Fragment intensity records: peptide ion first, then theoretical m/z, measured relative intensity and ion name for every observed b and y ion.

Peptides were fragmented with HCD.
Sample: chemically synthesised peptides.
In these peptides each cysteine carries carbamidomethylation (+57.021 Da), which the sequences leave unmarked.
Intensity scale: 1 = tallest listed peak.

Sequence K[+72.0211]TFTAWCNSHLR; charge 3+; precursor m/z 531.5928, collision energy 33
175.119 ... 0.396 (y_1)
213.135 ... 0.029 (y_3(2+))
256.651 ... 0.026 (y_4(2+))
288.203 ... 0.296 (y_2)
302.171 ... 0.352 (b_2)
313.672 ... 0.026 (y_5(2+))
404.205 ... 0.030 (b_6(2+))
425.262 ... 0.293 (y_3)
449.239 ... 0.113 (b_3)
512.294 ... 0.465 (y_4)
550.287 ... 0.071 (b_4)
621.324 ... 0.131 (b_5)
626.337 ... 1.000 (y_5)
807.404 ... 0.039 (b_6)

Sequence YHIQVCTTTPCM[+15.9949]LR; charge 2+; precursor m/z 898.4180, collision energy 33
175.119 ... 0.074 (y_1)
301.130 ... 1.000 (b_2)
414.214 ... 0.472 (b_3)
542.272 ... 0.136 (b_4)
641.341 ... 0.102 (b_5)

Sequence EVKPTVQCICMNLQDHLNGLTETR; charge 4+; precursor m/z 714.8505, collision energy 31
175.119 ... 0.665 (y_1)
229.118 ... 0.620 (b_2)
276.167 ... 0.343 (y_2)
357.213 ... 0.105 (b_3)
391.724 ... 0.236 (b_7(2+))
466.244 ... 0.015 (y_12(3+))
471.739 ... 0.376 (b_8(2+))
506.257 ... 0.303 (y_4)
520.778 ... 0.066 (y_9(2+))
528.281 ... 0.208 (b_9(2+))
578.291 ... 0.151 (y_10(2+))
642.321 ... 0.200 (y_11(2+))
654.382 ... 0.136 (b_6)
676.362 ... 0.492 (y_6)
689.666 ... 0.033 (b_17(3+))
755.884 ... 0.451 (y_13(2+))
782.441 ... 0.088 (b_7)
784.382 ... 0.141 (b_20(3+))
790.405 ... 0.225 (y_7)
821.404 ... 0.561 (y_14(2+))
834.063 ... 0.044 (y_21(3+))
901.420 ... 1.000 (y_15(2+))
903.489 ... 0.387 (y_8)
942.471 ... 0.208 (b_8)
957.962 ... 0.366 (y_16(2+))
1037.977 ... 0.154 (y_17(2+))
1040.548 ... 0.378 (y_9)
1055.555 ... 0.301 (b_9)
1155.575 ... 0.395 (y_10)
1283.634 ... 0.092 (y_11)
1396.718 ... 0.015 (y_12)
1573.754 ... 0.012 (b_13)

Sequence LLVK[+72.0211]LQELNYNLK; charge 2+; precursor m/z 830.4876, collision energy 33
147.113 ... 0.199 (y_1)
227.175 ... 1.000 (b_2)
260.197 ... 0.105 (y_2)
326.244 ... 0.096 (b_3)
374.240 ... 0.259 (y_3)
526.360 ... 0.259 (b_4)
537.303 ... 0.268 (y_4)
639.444 ... 0.056 (b_5)
651.346 ... 0.368 (y_5)
667.869 ... 0.041 (y_10(2+))
717.404 ... 0.058 (y_11(2+))
764.430 ... 0.333 (y_6)
893.473 ... 0.383 (y_7)
896.545 ... 0.035 (b_7)
1021.531 ... 0.574 (y_8)
1134.615 ... 0.980 (y_9)
1334.731 ... 0.489 (y_10)
1433.800 ... 0.252 (y_11)

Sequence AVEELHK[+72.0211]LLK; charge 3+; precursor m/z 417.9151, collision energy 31
147.113 ... 0.762 (y_1)
171.113 ... 0.651 (b_2)
187.144 ... 0.052 (y_3(2+))
260.197 ... 0.221 (y_2)
300.155 ... 0.032 (b_3)
355.732 ... 0.238 (y_5(2+))
373.281 ... 0.123 (y_3)
412.274 ... 0.373 (y_6(2+))
429.198 ... 0.004 (b_4)
476.795 ... 0.170 (y_7(2+))
541.316 ... 1.000 (y_8(2+))
553.316 ... 0.007 (b_9(2+))
573.397 ... 0.314 (y_4)
590.850 ... 0.412 (y_9(2+))
710.456 ... 0.323 (y_5)
823.540 ... 0.190 (y_6)
879.457 ... 0.022 (b_7)
952.583 ... 0.113 (y_7)
1081.625 ... 0.028 (y_8)

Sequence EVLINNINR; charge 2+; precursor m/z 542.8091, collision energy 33
175.119 ... 0.140 (y_1)
229.118 ... 0.369 (b_2)
289.162 ... 0.079 (y_2)
342.202 ... 0.107 (b_3)
372.212 ... 0.007 (y_6(2+))
402.246 ... 0.070 (y_3)
428.754 ... 0.005 (y_7(2+))
516.289 ... 0.170 (y_4)
630.332 ... 1.000 (y_5)
743.416 ... 0.550 (y_6)
856.500 ... 0.554 (y_7)
955.568 ... 0.008 (y_8)

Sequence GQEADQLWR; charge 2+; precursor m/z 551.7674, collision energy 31
175.119 ... 1.000 (y_1)
186.087 ... 0.324 (b_2)
315.130 ... 0.130 (b_3)
361.198 ... 0.070 (y_2)
386.167 ... 0.028 (b_4)
459.227 ... 0.008 (y_7(2+))
474.282 ... 0.055 (y_3)
602.341 ... 0.224 (y_4)
717.368 ... 0.220 (y_5)
742.337 ... 0.025 (b_7)
788.405 ... 0.289 (y_6)
917.448 ... 0.391 (y_7)

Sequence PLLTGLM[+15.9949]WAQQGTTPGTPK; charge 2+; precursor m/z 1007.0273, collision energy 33
147.113 ... 0.125 (y_1)
211.144 ... 0.927 (b_2)
244.166 ... 0.788 (y_2)
324.228 ... 0.278 (b_3)
345.213 ... 0.061 (y_3)
402.235 ... 0.031 (y_4)
425.276 ... 0.133 (b_4)
482.297 ... 0.186 (b_5)
499.287 ... 1.000 (y_5)
595.381 ... 0.136 (b_6)
600.335 ... 0.186 (y_6)
701.383 ... 0.069 (y_7)
742.417 ... 0.107 (b_7)
758.404 ... 0.288 (y_8)
886.463 ... 0.160 (y_9)
928.496 ... 0.048 (b_8)
999.533 ... 0.064 (b_9)
1014.521 ... 0.136 (y_10)
1085.559 ... 0.310 (y_11)
1127.592 ... 0.037 (b_10)
1255.650 ... 0.039 (b_11)
1271.638 ... 0.301 (y_12)
1413.719 ... 0.029 (b_13)
1418.673 ... 0.094 (y_13)
1588.779 ... 0.067 (y_15)
1689.827 ... 0.058 (y_16)
1802.911 ... 0.025 (y_17)

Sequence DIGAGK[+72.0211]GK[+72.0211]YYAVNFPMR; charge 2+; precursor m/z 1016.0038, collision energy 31
175.119 ... 0.728 (y_1)
229.118 ... 0.524 (b_2)
286.140 ... 0.332 (b_3)
306.159 ... 0.010 (y_2)
357.177 ... 0.355 (b_4)
403.212 ... 1.000 (y_3)
414.198 ... 0.155 (b_5)
436.230 ... 0.029 (b_8(2+))
550.281 ... 0.314 (y_4)
614.314 ... 0.300 (b_6)
664.324 ... 0.445 (y_5)
671.336 ... 0.144 (b_7)
684.346 ... 0.122 (b_12(2+))
763.392 ... 0.336 (y_6)
809.408 ... 0.160 (y_12(2+))
834.429 ... 0.281 (y_7)
863.428 ... 0.006 (b_15(2+))
871.452 ... 0.034 (b_8)
873.438 ... 0.066 (y_14(2+))
997.492 ... 0.479 (y_8)
1034.515 ... 0.040 (b_9)
1160.556 ... 0.261 (y_9)
1268.616 ... 0.010 (b_11)
1360.672 ... 0.110 (y_10)
1417.693 ... 0.653 (y_11)
1617.809 ... 0.043 (y_12)
1674.831 ... 0.061 (y_13)

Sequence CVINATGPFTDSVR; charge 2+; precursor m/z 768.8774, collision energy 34
175.119 ... 0.527 (y_1)
260.106 ... 1.000 (b_2)
361.219 ... 0.258 (y_3)
373.190 ... 0.175 (b_3)
476.246 ... 0.052 (y_4)
490.246 ... 0.102 (y_9(2+))
558.270 ... 0.119 (b_5)
821.415 ... 0.319 (y_7)
878.437 ... 0.799 (y_8)
979.484 ... 0.862 (y_9)
1050.521 ... 0.472 (y_10)
1164.564 ... 0.903 (y_11)
1277.648 ... 0.682 (y_12)

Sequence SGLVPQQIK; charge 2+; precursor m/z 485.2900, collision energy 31
145.061 ... 0.051 (b_2)
147.113 ... 0.226 (y_1)
258.145 ... 0.755 (b_3)
260.197 ... 0.012 (y_2)
307.187 ... 0.115 (y_5(2+))
356.721 ... 0.031 (y_6(2+))
357.213 ... 0.062 (b_4)
388.255 ... 0.052 (y_3)
454.266 ... 0.004 (b_5)
516.314 ... 0.217 (y_4)
613.367 ... 1.000 (y_5)
710.383 ... 0.008 (b_7)
712.435 ... 0.202 (y_6)
825.519 ... 0.016 (y_7)
882.541 ... 0.004 (y_8)

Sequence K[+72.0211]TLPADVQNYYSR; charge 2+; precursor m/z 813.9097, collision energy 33
175.119 ... 0.037 (y_1)
262.151 ... 0.034 (y_2)
302.171 ... 0.208 (b_2)
415.255 ... 0.153 (b_3)
425.214 ... 0.048 (y_3)
512.308 ... 0.003 (b_4)
588.278 ... 0.042 (y_4)
606.786 ... 0.117 (y_10(2+))
663.328 ... 0.054 (y_11(2+))
702.321 ... 0.059 (y_5)
797.440 ... 0.006 (b_7)
830.379 ... 0.115 (y_6)
929.448 ... 0.204 (y_7)
1044.474 ... 0.135 (y_8)
1115.512 ... 0.113 (y_9)
1212.564 ... 1.000 (y_10)
1325.648 ... 0.151 (y_11)
1426.696 ... 0.051 (y_12)

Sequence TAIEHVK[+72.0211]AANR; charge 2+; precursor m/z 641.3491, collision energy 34
173.092 ... 0.433 (b_2)
175.119 ... 0.218 (y_1)
286.176 ... 0.207 (b_3)
289.162 ... 0.052 (y_2)
360.199 ... 0.121 (y_3)
365.714 ... 0.024 (y_6(2+))
415.219 ... 0.081 (b_4)
431.236 ... 0.353 (y_4)
434.243 ... 0.724 (y_7(2+))
498.765 ... 0.175 (y_8(2+))
552.278 ... 0.281 (b_5)
555.307 ... 0.306 (y_9(2+))
590.825 ... 0.198 (y_10(2+))
631.352 ... 1.000 (y_5)
651.346 ... 0.181 (b_6)
730.421 ... 0.896 (y_6)
851.462 ... 0.084 (b_7)
867.480 ... 0.818 (y_7)
922.499 ... 0.042 (b_8)
993.536 ... 0.039 (b_9)
996.522 ... 0.740 (y_8)
1109.606 ... 0.189 (y_9)

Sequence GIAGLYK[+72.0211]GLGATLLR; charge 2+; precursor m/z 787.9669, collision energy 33
171.113 ... 0.128 (b_2)
175.119 ... 0.110 (y_1)
242.150 ... 0.110 (b_3)
288.203 ... 0.036 (y_2)
299.171 ... 0.189 (b_4)
401.287 ... 0.032 (y_3)
412.255 ... 0.054 (b_5)
473.274 ... 0.029 (b_9(2+))
500.811 ... 0.028 (y_9(2+))
502.335 ... 0.064 (y_4)
573.372 ... 0.058 (y_5)
575.319 ... 0.023 (b_6)
582.343 ... 0.025 (y_10(2+))
630.393 ... 0.311 (y_6)
743.477 ... 0.127 (y_7)
775.435 ... 0.022 (b_7)
800.499 ... 1.000 (y_8)
832.456 ... 0.010 (b_8)
945.540 ... 0.005 (b_9)
1000.615 ... 0.600 (y_9)
1163.678 ... 0.724 (y_10)
1174.647 ... 0.020 (b_12)
1276.762 ... 0.077 (y_11)
1333.784 ... 0.168 (y_12)
1404.821 ... 0.101 (y_13)